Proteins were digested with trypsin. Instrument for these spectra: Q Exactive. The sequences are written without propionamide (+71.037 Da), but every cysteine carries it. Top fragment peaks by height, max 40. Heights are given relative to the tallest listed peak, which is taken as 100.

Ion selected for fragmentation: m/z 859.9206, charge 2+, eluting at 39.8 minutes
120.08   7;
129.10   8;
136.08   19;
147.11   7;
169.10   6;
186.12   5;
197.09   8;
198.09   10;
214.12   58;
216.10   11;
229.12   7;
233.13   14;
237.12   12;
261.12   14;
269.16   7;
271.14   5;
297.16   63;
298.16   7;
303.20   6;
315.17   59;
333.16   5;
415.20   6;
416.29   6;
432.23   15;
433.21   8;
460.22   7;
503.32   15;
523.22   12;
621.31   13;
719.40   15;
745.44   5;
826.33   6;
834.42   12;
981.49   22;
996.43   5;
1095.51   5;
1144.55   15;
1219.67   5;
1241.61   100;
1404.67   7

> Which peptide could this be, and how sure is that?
{"VNTYPYFDSESLGVK": "99%"}

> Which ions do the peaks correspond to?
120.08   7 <immonium F>;
129.10   8 <y1-H2O>;
136.08   19 <immonium Y>;
147.11   7 <y1>;
169.10   6 <n/a>;
186.12   5 <a2>;
197.09   8 <b2-NH3>;
198.09   10 <int NT-H2O>;
214.12   58 <b2>;
216.10   11 <int NT>;
229.12   7 <n/a>;
233.13   14 <int YP-CO>;
237.12   12 <n/a>;
261.12   14 <int YP>;
269.16   7 <n/a>;
271.14   5 <n/a>;
297.16   63 <b3-H2O>;
298.16   7 <n/a>;
303.20   6 <y3>;
315.17   59 <b3>;
333.16   5 <n/a>;
415.20   6 <n/a>;
416.29   6 <y4>;
432.23   15 <n/a>;
433.21   8 <n/a>;
460.22   7 <b4-H2O>;
503.32   15 <y5>;
523.22   12 <int PYFD>;
621.31   13 <y11^2+>;
719.40   15 <y7>;
745.44   5 <n/a>;
826.33   6 <n/a>;
834.42   12 <y8>;
981.49   22 <y9>;
996.43   5 <n/a>;
1095.51   5 <n/a>;
1144.55   15 <y10>;
1219.67   5 <n/a>;
1241.61   100 <y11>;
1404.67   7 <y12>